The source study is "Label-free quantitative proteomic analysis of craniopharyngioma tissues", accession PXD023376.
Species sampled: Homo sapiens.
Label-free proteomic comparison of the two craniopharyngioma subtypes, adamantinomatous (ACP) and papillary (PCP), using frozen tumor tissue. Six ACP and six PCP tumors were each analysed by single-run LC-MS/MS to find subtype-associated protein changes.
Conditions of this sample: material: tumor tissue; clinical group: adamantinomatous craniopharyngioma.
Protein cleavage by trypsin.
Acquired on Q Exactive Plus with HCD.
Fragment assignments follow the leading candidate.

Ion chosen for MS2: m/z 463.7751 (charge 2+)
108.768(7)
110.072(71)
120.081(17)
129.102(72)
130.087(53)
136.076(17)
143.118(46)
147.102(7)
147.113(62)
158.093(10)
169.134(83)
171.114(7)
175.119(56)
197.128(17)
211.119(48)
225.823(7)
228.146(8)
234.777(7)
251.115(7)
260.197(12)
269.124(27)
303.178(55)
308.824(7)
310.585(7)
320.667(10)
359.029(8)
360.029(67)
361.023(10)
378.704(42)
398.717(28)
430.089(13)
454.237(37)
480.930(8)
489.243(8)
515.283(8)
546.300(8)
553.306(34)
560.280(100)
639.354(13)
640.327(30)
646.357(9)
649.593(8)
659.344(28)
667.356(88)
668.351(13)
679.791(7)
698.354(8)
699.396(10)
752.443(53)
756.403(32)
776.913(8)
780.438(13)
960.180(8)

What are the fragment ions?
147.113 y1 +K, 260.197 y2 +L, 699.396 y6, 228.146 b2 +AR, 454.237 b4 +PE, 553.306 b5 +V, 667.356 b6 +N, 780.438 b7 +L, 129.102 y1-H2O, 130.087 y1-NH3, 211.119 b2-NH3, 639.354 a6, 752.443 a7

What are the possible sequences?
#1 ARPEVNLK: 0.98

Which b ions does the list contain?
b2, b4, b5, b6 and b7.

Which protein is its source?
Laminin subunit alpha-2 (LAMA2, P24043), residues 2483 to 2490.